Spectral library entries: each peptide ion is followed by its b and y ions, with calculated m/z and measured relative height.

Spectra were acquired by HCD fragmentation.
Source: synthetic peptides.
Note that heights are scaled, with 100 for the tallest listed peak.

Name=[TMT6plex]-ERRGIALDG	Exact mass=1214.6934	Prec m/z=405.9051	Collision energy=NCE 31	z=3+
[191.066:25] "y2" / [258.161:2] "b2^2" / [336.211:4] "b3^2" / [364.722:7] "b4^2" /
[421.264:24] "b5^2" / [456.782:100] "b6^2" / [513.325:30] "b7^2" / [515.314:2] "b2" /
[570.838:27] "b8^2" / [701.394:1] "y7" / [841.521:1] "b5" / [912.558:4] "b6"

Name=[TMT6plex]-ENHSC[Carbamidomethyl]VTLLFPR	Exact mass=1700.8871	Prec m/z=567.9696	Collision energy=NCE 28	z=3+
[175.119:6] "y1" / [272.172:16] "y2" / [305.661:62] "b3^2" / [349.177:71] "b4^2" /
[359.213:8] "b1" / [419.240:38] "y3" / [429.192:100] "b5^2" / [473.256:22] "b2" /
[478.727:51] "b6^2" / [529.250:41] "b7^2" / [532.324:55] "y4" / [546.797:3] "y9^2" /
[585.792:24] "b8^2" / [610.315:31] "b3" / [615.327:2] "y10^2" / [642.334:10] "b9^2" /
[645.408:35] "y5" / [672.348:4] "y11^2" / [697.347:8] "b4" / [715.869:2] "b10^2" /
[746.456:71] "y6" / [845.524:26] "y7" / [857.377:2] "b5" / [956.446:1] "b6" /
[1005.555:20] "y8" / [1092.587:9] "y9"

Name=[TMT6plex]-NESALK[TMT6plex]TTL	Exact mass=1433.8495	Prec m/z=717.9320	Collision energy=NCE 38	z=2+
[233.150:3] "y2" / [344.213:61] "b1" / [473.256:75] "b2" / [551.337:100] "b6^2" /
[560.288:38] "b3" / [601.861:70] "b7^2" / [631.325:64] "b4" / [652.385:63] "b8^2" /
[691.455:50] "y4" / [744.409:58] "b5" / [804.539:25] "y5" / [875.576:19] "y6" /
[962.608:37] "y7" / [1091.651:20] "y8"

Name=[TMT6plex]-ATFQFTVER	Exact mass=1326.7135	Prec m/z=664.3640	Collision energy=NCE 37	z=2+
[175.119:86] "y1" / [301.207:33] "b1" / [304.162:9] "y2" / [402.255:30] "b2" /
[403.230:7] "y3" / [504.278:9] "y4" / [549.323:46] "b3" / [651.346:14] "y5" /
[677.382:100] "b4" / [779.405:14] "y6" / [824.450:42] "b5" / [925.498:41] "b6" /
[926.473:32] "y7" / [1024.567:11] "b7" / [1027.521:37] "y8" / [1153.609:22] "b8"

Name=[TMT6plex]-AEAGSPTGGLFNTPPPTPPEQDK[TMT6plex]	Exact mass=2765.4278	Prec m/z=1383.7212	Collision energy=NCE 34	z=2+
[301.207:5] "b1" / [376.276:26] "y1" / [430.250:12] "b2" / [491.303:4] "y2" /
[501.287:9] "b3" / [558.308:8] "b4" / [619.361:8] "y3" / [645.341:23] "b5" /
[843.441:9] "b7" / [845.457:7] "y5" / [900.462:5] "b8" / [942.509:100] "y6" /
[957.484:10] "b9" / [1043.557:6] "y7" / [1061.555:3] "y18^2" / [1070.568:16] "b10" /
[1140.610:23] "y8" / [1217.636:12] "b11" / [1237.663:41] "y9" / [1331.679:27] "b12" /
[1334.715:82] "y10" / [1432.727:52] "b13" / [1435.763:7] "y11" / [1529.780:3] "b14"

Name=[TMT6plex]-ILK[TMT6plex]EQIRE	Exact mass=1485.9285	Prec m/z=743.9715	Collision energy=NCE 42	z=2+
[304.162:29] "y2" / [343.254:100] "b1" / [417.246:28] "y3" / [456.338:60] "b2" /
[471.823:31] "b4^2" / [535.852:93] "b5^2" / [545.304:90] "y4" / [592.394:36] "b6^2" /
[670.445:29] "b7^2" / [674.347:17] "y5" / [813.596:20] "b3" / [942.639:30] "b4" /
[1031.605:29] "y6" / [1070.697:30] "b5" / [1144.689:63] "y7"

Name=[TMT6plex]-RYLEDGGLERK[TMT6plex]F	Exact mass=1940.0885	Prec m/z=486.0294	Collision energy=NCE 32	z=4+
[166.086:9] "y1" / [193.639:13] "b1^2" / [275.171:4] "b2^2" / [331.713:4] "b3^2" /
[340.226:21] "y3^2" / [396.234:11] "b4^2" / [404.748:10] "y4^2" / [453.748:85] "b5^2" /
[461.290:3] "y5^2" / [473.591:11] "b10^3" / [482.258:14] "b6^2" / [489.800:13] "y6^2" /
[510.769:42] "b7^2" / [518.311:100] "y7^2" / [523.344:30] "y2" / [567.311:40] "b8^2" /
[575.825:72] "y8^2" / [631.833:44] "b9^2" / [640.346:61] "y9^2" / [662.419:12] "b3" /
[696.888:10] "y10^2" / [778.420:12] "y11^2" / [791.461:11] "b4" / [1020.531:6] "b7"

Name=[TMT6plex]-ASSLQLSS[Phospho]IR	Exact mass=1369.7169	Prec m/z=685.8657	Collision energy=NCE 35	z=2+
[175.119:100] "y1" / [288.203:71] "y2" / [301.207:44] "b1" / [388.239:17] "b2" /
[392.192:9] "y6^2" / [475.271:27] "b3" / [588.355:47] "b4" / [716.414:84] "b5" /
[829.498:44] "b6" / [916.530:6] "b7"